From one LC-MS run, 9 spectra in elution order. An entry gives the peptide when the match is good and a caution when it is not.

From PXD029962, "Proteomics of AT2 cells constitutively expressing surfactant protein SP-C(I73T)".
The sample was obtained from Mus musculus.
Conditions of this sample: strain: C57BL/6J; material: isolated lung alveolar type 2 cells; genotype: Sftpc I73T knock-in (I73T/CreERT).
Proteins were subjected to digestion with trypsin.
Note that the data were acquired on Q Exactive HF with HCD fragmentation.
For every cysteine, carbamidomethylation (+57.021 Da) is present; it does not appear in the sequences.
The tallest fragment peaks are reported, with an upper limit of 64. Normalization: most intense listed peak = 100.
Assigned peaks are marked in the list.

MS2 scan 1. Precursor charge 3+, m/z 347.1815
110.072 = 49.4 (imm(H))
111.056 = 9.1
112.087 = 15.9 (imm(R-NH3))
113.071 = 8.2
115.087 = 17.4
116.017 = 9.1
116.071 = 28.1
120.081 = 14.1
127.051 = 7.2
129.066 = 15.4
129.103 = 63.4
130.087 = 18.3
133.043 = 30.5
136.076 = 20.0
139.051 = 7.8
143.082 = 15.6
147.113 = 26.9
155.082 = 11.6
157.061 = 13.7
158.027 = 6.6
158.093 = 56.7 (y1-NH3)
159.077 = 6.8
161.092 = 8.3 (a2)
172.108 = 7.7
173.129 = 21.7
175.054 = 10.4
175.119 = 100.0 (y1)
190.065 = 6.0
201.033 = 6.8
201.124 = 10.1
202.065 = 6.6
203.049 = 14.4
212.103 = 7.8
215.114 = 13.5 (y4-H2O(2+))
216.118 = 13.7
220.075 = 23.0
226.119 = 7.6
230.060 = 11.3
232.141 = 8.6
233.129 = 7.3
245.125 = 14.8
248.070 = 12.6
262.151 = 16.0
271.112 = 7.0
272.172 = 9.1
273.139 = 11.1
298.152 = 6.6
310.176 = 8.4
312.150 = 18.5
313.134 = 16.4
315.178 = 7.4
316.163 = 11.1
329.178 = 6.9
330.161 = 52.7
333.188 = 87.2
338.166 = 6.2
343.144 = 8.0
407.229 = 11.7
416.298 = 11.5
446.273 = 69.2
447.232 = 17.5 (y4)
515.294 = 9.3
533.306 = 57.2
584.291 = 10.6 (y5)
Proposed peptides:
1. STPGLHSGQR: 65%
2. GPPGPMGLTGR: 10%
Another sequence also explains some of the peaks.

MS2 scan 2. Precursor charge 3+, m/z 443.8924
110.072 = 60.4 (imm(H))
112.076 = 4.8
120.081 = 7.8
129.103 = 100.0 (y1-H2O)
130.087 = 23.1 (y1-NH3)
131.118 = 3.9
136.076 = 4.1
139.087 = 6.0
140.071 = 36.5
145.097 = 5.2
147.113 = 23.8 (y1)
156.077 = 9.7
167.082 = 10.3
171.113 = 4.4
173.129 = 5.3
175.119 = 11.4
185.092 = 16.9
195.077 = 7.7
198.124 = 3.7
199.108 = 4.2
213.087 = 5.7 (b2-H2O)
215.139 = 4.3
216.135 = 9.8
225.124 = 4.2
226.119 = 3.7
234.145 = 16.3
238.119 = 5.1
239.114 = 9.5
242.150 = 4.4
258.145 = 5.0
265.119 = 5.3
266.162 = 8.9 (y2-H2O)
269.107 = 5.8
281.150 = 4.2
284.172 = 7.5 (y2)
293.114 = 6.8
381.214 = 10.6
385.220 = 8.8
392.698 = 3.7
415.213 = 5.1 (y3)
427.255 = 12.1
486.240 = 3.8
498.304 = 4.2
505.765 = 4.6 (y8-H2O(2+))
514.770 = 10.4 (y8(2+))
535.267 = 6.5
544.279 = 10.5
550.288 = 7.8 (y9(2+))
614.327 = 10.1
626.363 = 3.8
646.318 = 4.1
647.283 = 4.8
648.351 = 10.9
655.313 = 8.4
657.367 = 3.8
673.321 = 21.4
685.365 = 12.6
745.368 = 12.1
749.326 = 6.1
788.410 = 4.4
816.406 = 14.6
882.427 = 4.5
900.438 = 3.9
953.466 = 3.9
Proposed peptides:
1. ETASLRQEMHK: 90%
Probably mixed in: SKEYFSK (2+, m/z 444.73): 216.135: b2; 234.145: y2; 381.214: y3; 544.279: y4; 655.313: b5; 673.321: y5

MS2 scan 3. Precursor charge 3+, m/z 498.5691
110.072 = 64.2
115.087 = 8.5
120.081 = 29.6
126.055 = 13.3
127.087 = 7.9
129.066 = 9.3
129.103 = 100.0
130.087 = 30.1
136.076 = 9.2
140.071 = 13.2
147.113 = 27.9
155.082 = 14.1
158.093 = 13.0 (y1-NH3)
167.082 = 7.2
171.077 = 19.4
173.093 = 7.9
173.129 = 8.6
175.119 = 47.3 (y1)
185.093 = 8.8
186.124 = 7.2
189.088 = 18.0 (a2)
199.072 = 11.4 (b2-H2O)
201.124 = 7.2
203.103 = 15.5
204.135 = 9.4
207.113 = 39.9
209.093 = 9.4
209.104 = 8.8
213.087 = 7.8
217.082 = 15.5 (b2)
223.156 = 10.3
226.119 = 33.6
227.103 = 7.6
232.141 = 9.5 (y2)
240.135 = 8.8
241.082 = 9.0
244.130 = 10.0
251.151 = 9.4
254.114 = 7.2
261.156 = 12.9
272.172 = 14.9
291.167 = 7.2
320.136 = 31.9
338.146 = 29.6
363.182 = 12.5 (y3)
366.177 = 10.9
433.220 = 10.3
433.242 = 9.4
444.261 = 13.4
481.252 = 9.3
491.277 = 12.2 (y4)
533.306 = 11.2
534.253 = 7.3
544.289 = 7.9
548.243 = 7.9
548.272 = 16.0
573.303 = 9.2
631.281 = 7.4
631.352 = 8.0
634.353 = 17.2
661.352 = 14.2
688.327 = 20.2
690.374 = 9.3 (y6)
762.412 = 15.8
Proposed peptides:
1. ESLSEEEAQKMGR: 90%

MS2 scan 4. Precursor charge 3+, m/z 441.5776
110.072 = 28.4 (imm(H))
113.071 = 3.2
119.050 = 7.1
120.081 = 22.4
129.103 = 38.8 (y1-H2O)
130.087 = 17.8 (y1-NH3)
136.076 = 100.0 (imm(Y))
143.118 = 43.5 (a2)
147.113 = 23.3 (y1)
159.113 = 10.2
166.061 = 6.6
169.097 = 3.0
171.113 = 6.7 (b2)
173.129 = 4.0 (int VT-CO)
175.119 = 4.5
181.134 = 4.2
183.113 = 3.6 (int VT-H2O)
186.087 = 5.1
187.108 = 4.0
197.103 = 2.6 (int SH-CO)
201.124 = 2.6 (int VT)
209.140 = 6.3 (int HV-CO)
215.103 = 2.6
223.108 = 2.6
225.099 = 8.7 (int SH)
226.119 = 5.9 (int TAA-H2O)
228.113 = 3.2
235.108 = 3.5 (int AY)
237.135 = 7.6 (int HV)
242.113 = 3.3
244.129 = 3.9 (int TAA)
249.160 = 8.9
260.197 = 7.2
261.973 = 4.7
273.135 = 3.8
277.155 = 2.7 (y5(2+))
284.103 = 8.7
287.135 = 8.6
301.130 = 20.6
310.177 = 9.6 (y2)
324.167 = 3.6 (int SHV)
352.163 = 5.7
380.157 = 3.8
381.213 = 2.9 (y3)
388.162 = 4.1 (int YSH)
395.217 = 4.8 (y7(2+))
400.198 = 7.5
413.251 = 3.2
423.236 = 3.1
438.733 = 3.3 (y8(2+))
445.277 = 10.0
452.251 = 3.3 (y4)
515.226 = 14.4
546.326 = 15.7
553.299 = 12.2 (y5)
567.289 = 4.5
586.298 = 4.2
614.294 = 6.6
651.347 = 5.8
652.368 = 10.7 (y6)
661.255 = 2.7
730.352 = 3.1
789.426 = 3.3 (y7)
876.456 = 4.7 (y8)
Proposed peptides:
1. GLIYSHVTAAYK: 99%

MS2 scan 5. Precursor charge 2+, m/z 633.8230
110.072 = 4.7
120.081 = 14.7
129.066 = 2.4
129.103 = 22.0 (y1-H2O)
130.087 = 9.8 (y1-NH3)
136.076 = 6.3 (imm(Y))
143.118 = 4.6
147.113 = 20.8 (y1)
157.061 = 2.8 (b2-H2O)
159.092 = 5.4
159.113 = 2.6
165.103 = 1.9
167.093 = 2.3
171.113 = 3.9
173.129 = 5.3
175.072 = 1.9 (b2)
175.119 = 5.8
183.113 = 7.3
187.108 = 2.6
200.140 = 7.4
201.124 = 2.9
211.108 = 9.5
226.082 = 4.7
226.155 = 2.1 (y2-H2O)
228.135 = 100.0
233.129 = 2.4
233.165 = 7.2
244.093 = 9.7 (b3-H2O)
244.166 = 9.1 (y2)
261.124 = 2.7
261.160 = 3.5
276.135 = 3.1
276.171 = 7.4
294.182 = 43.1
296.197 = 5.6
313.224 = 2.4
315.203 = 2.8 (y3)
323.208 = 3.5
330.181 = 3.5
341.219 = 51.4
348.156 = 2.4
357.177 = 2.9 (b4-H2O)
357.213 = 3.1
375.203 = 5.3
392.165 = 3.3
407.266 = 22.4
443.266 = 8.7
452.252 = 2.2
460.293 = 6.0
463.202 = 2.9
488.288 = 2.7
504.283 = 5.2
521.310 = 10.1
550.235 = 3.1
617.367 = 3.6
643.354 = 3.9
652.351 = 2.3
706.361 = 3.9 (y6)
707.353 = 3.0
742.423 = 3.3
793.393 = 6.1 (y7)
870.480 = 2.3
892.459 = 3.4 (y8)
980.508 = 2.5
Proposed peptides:
1. SSSLVSPYMAPK: 99%

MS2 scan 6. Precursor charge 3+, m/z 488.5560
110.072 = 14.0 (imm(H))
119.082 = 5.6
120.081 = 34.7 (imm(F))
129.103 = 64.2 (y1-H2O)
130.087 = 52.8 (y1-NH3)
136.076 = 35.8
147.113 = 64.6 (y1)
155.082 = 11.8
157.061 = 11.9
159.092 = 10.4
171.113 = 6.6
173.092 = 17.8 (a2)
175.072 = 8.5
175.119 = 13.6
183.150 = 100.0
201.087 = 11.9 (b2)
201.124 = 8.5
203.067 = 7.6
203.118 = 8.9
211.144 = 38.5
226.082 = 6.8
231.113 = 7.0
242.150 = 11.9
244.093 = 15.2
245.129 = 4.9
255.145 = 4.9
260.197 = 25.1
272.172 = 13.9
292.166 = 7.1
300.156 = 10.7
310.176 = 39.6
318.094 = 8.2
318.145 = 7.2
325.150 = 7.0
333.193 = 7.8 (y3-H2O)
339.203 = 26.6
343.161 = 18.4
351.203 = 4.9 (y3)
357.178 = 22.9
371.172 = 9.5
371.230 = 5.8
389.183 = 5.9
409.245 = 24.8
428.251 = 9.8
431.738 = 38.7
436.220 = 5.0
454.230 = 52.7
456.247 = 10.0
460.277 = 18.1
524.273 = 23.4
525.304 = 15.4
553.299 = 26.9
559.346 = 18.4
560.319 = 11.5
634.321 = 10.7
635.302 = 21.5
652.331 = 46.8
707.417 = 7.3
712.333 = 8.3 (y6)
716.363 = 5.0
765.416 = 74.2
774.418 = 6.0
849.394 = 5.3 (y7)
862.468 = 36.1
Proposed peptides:
1. AEGDIEHMTEGFK: 90%

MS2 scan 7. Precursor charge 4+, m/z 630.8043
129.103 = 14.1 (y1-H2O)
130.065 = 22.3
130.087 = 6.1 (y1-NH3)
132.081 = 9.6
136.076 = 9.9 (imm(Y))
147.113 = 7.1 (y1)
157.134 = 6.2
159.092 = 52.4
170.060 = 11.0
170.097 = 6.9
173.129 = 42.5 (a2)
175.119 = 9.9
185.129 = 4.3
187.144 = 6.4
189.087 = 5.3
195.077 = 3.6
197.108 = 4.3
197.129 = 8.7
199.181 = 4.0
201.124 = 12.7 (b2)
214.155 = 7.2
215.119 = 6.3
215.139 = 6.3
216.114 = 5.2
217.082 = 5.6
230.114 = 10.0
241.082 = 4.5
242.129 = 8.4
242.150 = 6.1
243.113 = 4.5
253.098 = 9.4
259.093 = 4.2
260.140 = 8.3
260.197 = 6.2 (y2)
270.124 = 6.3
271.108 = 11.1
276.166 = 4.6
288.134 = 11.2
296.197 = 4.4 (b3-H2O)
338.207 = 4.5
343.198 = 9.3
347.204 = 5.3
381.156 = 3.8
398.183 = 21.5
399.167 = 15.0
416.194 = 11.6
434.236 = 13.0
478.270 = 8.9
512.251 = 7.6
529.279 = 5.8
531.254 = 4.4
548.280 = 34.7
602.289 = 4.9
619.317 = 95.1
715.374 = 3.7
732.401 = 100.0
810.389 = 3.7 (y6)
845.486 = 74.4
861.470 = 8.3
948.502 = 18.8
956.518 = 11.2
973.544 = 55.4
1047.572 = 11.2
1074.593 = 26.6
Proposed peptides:
1. SLIASEEEYSTKEDKYEEEIK: 60%
Probably mixed in: WTQLLANSATR (2+, m/z 630.84): 175.119: y1; 276.166: y2; 288.134: b2; 347.204: y3; 416.194: b3; 434.236: y4; 529.279: b4; 548.280: y5; 619.317: y6; 732.401: y7; 845.486: y8; 973.544: y9; 1074.593: y10

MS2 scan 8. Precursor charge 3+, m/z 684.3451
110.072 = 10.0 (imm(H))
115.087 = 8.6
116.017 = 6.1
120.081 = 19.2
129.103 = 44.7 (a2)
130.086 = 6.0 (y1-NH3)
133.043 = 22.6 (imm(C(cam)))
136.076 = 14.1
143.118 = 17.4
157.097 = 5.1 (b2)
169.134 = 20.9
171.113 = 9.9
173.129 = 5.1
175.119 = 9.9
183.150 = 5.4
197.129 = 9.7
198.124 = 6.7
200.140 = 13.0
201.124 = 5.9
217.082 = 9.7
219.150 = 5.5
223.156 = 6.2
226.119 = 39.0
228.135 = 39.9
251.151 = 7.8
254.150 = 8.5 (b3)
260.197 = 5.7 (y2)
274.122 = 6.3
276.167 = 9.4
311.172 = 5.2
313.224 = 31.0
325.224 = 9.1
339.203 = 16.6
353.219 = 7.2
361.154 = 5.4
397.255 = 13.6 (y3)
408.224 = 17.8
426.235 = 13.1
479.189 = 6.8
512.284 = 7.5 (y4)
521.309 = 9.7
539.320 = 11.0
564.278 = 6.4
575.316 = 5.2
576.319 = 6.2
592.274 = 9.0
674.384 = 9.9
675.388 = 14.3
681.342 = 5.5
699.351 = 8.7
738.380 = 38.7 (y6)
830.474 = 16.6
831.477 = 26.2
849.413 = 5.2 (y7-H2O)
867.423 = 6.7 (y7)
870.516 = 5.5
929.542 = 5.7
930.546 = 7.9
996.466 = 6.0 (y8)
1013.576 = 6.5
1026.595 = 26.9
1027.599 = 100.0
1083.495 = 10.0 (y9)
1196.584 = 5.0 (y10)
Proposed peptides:
1. GVPQLSICLSEEPEDHIK: 99%
Probably mixed in: LGGIPVGVVAVETR (2+, m/z 683.91): 171.113: b2; 175.119: y1; 228.135: b3; 276.167: y2; 575.316: y5; 674.384: y6; 830.474: y8; 929.542: y9; 1026.595: y10

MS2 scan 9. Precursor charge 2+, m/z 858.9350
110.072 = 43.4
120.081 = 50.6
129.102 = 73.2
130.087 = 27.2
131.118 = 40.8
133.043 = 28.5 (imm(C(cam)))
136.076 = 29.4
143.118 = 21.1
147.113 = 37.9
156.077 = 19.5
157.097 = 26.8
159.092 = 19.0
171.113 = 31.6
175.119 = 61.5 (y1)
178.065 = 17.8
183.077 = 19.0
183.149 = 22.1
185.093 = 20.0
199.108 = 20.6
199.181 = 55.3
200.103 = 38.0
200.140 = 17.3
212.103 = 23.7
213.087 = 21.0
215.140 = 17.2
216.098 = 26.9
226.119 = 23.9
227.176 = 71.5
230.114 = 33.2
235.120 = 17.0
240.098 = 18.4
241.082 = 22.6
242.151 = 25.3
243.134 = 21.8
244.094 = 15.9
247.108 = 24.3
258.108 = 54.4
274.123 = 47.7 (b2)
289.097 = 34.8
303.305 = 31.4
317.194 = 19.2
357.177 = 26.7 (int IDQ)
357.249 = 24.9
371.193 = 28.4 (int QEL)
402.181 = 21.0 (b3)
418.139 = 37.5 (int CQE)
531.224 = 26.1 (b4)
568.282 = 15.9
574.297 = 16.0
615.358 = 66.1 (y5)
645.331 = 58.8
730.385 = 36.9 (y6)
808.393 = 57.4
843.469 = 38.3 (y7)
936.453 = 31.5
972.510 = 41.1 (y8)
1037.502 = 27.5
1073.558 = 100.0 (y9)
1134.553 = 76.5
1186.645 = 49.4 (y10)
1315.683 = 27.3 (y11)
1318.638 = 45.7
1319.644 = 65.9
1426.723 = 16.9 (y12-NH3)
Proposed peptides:
1. LCQELTEIDQLAQR: 99%